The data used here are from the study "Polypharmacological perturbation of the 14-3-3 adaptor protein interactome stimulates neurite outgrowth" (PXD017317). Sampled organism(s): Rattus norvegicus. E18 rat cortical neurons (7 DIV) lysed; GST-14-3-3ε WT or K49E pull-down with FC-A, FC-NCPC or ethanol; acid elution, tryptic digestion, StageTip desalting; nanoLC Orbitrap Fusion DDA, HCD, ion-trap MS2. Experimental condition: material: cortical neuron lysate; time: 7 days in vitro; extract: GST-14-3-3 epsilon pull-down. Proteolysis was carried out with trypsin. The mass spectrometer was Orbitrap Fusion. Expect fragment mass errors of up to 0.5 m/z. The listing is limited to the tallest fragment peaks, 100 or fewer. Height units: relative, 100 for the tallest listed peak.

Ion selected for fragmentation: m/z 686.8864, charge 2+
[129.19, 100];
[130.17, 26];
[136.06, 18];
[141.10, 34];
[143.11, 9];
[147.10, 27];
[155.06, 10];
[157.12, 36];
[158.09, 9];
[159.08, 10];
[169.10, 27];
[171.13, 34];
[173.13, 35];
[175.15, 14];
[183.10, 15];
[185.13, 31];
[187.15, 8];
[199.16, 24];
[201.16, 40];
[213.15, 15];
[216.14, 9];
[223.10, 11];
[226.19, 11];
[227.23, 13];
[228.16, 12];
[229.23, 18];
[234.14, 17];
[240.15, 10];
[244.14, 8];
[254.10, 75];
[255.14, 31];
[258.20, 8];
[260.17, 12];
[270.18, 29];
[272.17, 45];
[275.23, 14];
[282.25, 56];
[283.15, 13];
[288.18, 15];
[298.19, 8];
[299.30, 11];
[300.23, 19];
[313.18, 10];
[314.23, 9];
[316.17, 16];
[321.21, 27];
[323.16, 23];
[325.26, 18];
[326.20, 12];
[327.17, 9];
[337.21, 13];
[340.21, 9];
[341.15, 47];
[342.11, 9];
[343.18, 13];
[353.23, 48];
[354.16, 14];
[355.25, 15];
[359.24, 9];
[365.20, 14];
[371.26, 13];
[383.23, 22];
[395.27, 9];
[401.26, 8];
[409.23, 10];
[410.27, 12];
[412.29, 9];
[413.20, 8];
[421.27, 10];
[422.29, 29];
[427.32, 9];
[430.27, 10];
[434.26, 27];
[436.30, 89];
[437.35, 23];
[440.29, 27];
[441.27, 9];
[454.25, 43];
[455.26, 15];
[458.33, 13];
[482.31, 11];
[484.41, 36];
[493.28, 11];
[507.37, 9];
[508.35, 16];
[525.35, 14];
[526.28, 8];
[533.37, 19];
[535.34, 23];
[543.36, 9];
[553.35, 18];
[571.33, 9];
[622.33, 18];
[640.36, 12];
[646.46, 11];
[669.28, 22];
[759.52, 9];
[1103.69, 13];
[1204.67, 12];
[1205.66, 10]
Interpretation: APTGGTELLVLSSK [99%]
PTMs: none; Molecular formula: C60H105N15O21; Monoisotopic mass: 1371.7609 Da; Mass error: -2.0 ppm; Explained intensity: 19%; Residues the ladder does not order: A1-P2, G5-E7
Identified fragments: y1-H2O (129.19), a2 (141.10), y1 (147.10), b2 (169.10), y2-H2O (216.14), y2 (234.14), b3 (270.18), y3 (321.21), b4 (327.17), y4 (434.26), y5 (533.37), y6 (646.46), y7 (759.52), y11 (1103.69), y12 (1204.67), y12 M+1 (1205.66)